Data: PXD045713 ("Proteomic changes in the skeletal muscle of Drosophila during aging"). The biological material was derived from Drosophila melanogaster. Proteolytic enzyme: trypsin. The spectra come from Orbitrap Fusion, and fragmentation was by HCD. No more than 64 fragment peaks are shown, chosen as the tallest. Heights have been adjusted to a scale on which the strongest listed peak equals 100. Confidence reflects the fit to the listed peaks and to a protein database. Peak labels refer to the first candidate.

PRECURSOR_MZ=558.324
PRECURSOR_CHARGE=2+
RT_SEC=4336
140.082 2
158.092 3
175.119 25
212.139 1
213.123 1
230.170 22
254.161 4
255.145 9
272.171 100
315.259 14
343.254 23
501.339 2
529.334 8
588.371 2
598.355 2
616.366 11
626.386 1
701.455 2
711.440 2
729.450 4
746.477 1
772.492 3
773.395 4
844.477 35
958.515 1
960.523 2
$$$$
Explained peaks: 175.119 is y(1), 272.171 is y(2), 773.395 is y(6), 343.254 is b(1), 529.334 is b(2), 616.366 is b(3), 729.450 is b(4), 844.477 is b(5), 158.092 is y(1)-NH3, 254.161 is y(2)-H2O, 255.145 is y(2)-NH3, 598.355 is b(3)-H2O, 711.440 is b(4)-H2O, 315.259 is a(1), 501.339 is a(2), 588.371 is a(3), 701.455 is a(4), 230.170 is tag ion
Interpretation: [+229.1629]-IWSIDPR, probability 99%
Mods: a TMT 6/10/11-plex tag on the N-terminus; Elemental formula: C49[13C]4H83N12[15N]O13; Monoisotopic mass: 1114.6338 Da; Bond coverage: 6 of 6; Source protein: Phenoloxidase-activating factor 2 (Sph35, Q86PE8); Residues: 396-402